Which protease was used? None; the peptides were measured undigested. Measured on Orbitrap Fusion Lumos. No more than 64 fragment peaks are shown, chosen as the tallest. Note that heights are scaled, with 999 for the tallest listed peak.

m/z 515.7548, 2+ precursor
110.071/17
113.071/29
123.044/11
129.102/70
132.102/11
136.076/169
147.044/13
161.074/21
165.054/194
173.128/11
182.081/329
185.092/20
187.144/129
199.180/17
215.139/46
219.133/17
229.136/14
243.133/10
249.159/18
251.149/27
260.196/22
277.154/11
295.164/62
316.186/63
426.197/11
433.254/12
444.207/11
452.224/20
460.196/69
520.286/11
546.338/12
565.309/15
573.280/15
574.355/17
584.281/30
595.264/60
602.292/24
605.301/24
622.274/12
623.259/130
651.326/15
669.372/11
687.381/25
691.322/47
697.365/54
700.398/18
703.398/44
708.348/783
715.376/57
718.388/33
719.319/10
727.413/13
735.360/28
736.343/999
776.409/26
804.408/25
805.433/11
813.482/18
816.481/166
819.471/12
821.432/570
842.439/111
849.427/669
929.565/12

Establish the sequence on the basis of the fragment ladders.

Precursor: m/z 515.7548; charge: 2+; neutral mass: 1029.495 Da.

y series, read from the C-terminus, starting from water plus a proton (19.018):
y1 182.081: +163.063 = Y
y2 295.164: +113.083 = L/I
y 727.413: +432.249 = unidentified residues
y 842.439: +115.026 = D
From: last y ion; to: whole peptide (MH+); difference: 188.06 = possibly G + M, or S + T

b ions in order from the N-terminus, measured from a proton (1.007):
b 460.196: +459.189 = unidentified residues
b 623.259: +163.063 = Y
b 736.343: +113.084 = L/I
b 849.427: +113.084 = L/I
The gap from the last b ion to the whole peptide (MH+, less water) is 163.06, which corresponds to Y

Between the cleavages of b 460.196 and y 727.413, by the precursor mass: 156.10 = R

From these steps alone: [gap 188.06]DRYLLY. L = Leu or Ile.

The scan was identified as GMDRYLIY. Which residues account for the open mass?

- GM: calculated 188.062, observed 188.06
Peptide mass: 1029.495 Da (calculated).

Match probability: 99%
Fragment ions: 136.076 Imm-Y | 161.074 a2+ | 182.081 y1+ | 277.154 y2-H2O+ | 295.164 y2+ | 433.254 RYL internal | 460.196 b4+ | 546.338 RYLI internal | 595.264 a5+ | 623.259 b5+ | 708.348 a6+ | 719.319 b6-NH3+ | 727.413 y5+ | 736.343 b6+ | 821.432 a7+ | 842.439 y6+ | 849.427 b7+